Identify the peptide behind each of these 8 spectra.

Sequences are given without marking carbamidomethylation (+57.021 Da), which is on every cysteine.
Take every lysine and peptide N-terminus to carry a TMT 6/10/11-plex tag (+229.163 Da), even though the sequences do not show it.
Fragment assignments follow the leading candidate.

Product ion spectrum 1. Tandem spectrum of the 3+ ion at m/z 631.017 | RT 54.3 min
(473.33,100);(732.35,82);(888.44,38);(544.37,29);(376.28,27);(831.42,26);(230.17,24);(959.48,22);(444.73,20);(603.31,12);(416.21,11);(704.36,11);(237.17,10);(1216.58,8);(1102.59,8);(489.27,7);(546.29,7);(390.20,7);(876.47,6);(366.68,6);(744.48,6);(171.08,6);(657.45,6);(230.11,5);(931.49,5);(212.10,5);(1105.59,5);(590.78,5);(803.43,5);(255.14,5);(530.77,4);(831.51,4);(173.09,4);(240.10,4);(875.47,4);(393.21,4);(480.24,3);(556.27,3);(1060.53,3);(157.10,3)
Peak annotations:
157.10 internal VG
173.09 internal AT
212.10 internal GAT-H2O
230.11 internal GAT
230.17 tag ion
237.17 y2 2+
376.28 y1
390.20 b1
473.33 y2
489.27 b2
544.37 y3
546.29 b3
603.31 b4
657.45 y4
704.36 a5
732.35 b5
744.48 y5
803.43 a6
831.42 b6
831.51 y6
888.44 b7
931.49 a8
959.48 b8
1060.53 b9
1216.58 b11-H2O
Peptide candidates:
1. CVGGEVGATSSLAPK 99%
Modified residues: only the fixed ones | Bond coverage: 14 of 14

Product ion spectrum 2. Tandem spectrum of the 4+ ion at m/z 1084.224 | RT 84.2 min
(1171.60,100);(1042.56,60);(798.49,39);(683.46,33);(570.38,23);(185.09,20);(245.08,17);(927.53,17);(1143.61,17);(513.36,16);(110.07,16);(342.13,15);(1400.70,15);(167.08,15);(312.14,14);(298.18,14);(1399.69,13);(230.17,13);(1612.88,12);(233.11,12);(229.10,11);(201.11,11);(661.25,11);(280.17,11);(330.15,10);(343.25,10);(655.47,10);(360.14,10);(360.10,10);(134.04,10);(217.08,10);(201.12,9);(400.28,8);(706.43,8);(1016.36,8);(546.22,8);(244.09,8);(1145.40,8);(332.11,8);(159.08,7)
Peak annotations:
110.07 imm(H)
134.04 y1
159.08 internal SA
167.08 internal PS-H2O
185.09 internal PS
201.11 internal PM-CO
201.12 internal SL
217.08 internal TD
229.10 internal PM
230.17 tag ion
233.11 y2
244.09 internal AGD
245.08 internal DE
280.17 internal PSL-H2O
298.18 internal PSL
312.14 internal PMT-H2O
330.15 internal PMT
332.11 internal TDD
342.13 internal DEP
343.25 b1
360.10 internal DED
400.28 b2
513.36 b3
546.22 internal PMTTD
570.38 b4
655.47 a5
661.25 internal PMTTDD
683.46 b5
798.49 b6
927.53 b7
1042.56 b8
1143.61 a9
1171.60 b9
1399.69 b11
1400.70 b11 isotope
Peptide candidates:
1. LGLGIDEDEPMTTDDAQSAGDAPSLVEDTEDASHMEEVD 90%
Modified residues: only the fixed ones | Bond coverage: 12 of 38

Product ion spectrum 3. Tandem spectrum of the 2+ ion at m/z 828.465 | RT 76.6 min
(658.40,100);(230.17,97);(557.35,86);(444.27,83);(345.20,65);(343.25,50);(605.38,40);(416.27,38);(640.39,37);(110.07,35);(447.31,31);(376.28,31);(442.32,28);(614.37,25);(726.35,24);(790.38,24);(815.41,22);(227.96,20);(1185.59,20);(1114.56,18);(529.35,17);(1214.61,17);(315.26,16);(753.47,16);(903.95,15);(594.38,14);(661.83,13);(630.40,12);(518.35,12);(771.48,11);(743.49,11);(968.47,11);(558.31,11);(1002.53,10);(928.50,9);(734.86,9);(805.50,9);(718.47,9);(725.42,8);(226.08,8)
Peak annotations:
230.17 tag ion
315.26 a1
343.25 b1
376.28 y1
442.32 b2
447.31 y2
594.38 y3
725.42 y4
1002.53 y6
1214.61 y8
Peptide candidates:
1. IVPDNYMFAK 98%
Modified residues: only the fixed ones | Bond coverage: 7 of 9

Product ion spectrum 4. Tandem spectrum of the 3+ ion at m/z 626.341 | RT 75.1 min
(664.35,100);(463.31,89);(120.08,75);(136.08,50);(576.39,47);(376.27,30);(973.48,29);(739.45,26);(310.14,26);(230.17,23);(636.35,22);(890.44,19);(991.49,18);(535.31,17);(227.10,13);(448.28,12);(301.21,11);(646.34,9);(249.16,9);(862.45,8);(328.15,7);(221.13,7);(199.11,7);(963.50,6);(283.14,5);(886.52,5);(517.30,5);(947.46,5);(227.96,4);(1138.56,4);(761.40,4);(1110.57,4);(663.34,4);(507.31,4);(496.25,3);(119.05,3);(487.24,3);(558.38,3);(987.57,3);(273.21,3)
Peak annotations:
120.08 imm(F)
136.08 imm(Y)
199.11 internal EP-CO
227.10 internal EP
230.17 tag ion
273.21 a1
301.21 b1
310.14 internal PET-H2O
328.15 internal PET
376.27 y1
448.28 b2
463.31 y2
507.31 a3
517.30 b3-H2O
535.31 b3
558.38 y3-H2O
576.39 y3
636.35 a4
646.34 b4-H2O
663.34 y9-NH3 2+
664.35 b4
739.45 y4
761.40 b5
862.45 a6
886.52 y5
890.44 b6
963.50 a7
973.48 b7-H2O
987.57 y6
991.49 b7
1110.57 a8
1138.56 b8
Peptide candidates:
1. AFSEPETFYISK 99%
Modified residues: only the fixed ones | Bond coverage: 11 of 11

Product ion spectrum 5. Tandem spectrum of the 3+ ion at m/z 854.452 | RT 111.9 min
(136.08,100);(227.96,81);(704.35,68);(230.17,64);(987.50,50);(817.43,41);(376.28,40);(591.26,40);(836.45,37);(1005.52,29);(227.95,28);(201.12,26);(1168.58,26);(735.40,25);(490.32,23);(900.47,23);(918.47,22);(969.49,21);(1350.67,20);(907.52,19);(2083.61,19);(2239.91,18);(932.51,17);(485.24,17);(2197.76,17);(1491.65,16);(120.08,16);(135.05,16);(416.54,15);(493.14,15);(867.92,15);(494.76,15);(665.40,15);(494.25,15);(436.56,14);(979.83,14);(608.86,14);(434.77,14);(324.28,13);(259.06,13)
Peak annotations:
136.08 imm(Y)
201.12 internal IS
230.17 tag ion
376.28 y1
490.32 y2
591.26 b3
704.35 b4
735.40 y4
817.43 b5
836.45 y5
900.47 b6-H2O
918.47 b6
932.51 y6-NH3
987.50 b7-H2O
1005.52 b7
1168.58 b8
1350.67 b10-H2O
Peptide candidates:
1. MDDLLTSYISLMLTNMNK 99%
Modified residues: only the fixed ones | Bond coverage: 10 of 17

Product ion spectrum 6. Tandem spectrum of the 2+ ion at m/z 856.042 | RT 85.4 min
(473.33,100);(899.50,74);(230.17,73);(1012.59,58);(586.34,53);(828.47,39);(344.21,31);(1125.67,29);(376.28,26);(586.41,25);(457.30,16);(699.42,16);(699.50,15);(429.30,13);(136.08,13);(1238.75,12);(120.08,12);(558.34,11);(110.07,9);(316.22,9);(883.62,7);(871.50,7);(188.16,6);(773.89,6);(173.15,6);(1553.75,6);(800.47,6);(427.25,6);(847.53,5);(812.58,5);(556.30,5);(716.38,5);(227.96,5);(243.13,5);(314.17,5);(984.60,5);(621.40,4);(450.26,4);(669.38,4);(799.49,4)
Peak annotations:
230.17 tag ion
243.13 internal LE
314.17 internal IEA
316.22 a1
344.21 b1
376.28 y1
427.25 internal IEAI
429.30 a2
457.30 b2
473.33 y2
558.34 a3
586.34 b3
586.41 y3
699.42 b4
699.50 y4
800.47 a5
812.58 y5
828.47 b5
847.53 prec-NH3 2+
871.50 a6
883.62 y6
899.50 b6
984.60 a7
1012.59 b7
1125.67 b8
1238.75 b9
Peptide candidates:
1. NLEIEAIILPK 99%
Modified residues: only the fixed ones | Bond coverage: 10 of 10

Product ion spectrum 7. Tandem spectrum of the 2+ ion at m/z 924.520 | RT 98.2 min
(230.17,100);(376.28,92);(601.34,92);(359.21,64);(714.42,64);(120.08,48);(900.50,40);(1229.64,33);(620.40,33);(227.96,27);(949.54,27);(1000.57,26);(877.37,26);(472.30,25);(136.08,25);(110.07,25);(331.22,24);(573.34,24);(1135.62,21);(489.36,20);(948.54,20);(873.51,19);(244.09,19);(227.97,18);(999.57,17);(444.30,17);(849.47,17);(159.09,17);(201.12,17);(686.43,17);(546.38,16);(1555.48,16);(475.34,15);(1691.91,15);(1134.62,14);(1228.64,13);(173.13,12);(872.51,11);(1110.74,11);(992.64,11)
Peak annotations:
159.09 imm(W)
230.17 tag ion
331.22 a1
359.21 b1
376.28 y1
444.30 a2
472.30 b2
489.36 y2
573.34 a3
601.34 b3
620.40 y3
686.43 a4
714.42 b4
849.47 y5
872.51 a5
900.50 b5
948.54 y6
999.57 b6
1134.62 y7
1228.64 b8
Peptide candidates:
1. ELELWVNDMIK 99%
Modified residues: only the fixed ones | Bond coverage: 9 of 10

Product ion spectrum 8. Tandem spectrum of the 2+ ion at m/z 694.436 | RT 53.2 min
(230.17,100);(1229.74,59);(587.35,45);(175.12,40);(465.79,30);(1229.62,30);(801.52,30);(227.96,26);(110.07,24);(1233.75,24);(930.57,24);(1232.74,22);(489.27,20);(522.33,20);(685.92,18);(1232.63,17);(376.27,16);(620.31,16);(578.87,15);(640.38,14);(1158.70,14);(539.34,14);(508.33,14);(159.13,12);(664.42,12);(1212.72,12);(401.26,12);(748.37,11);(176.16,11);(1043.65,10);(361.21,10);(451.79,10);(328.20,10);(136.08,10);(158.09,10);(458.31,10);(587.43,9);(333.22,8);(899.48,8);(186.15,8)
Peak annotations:
158.09 y1-NH3
175.12 y1
230.17 tag ion
328.20 y3-NH3
458.31 y4
465.79 b4 2+
522.33 b5 2+
578.87 b6 2+
587.35 y5
587.43 b1
685.92 prec-NH3 2+
801.52 b3
930.57 b4
1043.65 b5
Peptide candidates:
1. KVDEIIGR 99%
Modified residues: only the fixed ones | Bond coverage: 6 of 7

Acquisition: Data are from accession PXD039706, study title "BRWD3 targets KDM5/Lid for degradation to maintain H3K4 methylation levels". Taxonomy: Drosophila melanogaster. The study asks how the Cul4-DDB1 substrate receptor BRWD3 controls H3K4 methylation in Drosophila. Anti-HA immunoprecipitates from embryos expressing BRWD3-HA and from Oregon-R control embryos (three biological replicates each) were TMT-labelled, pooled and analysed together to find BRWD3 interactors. Recorded for this sample: material: embryos; time: 18-24 h after egg laying; extract: anti-HA immunoprecipitation; mixed conditions: BRWD3-HA IP and Oregon-R control IP, 3 replicates each. The proteins were cleaved with trypsin. Peptides were fragmented with HCD and the spectra were recorded on Orbitrap Fusion.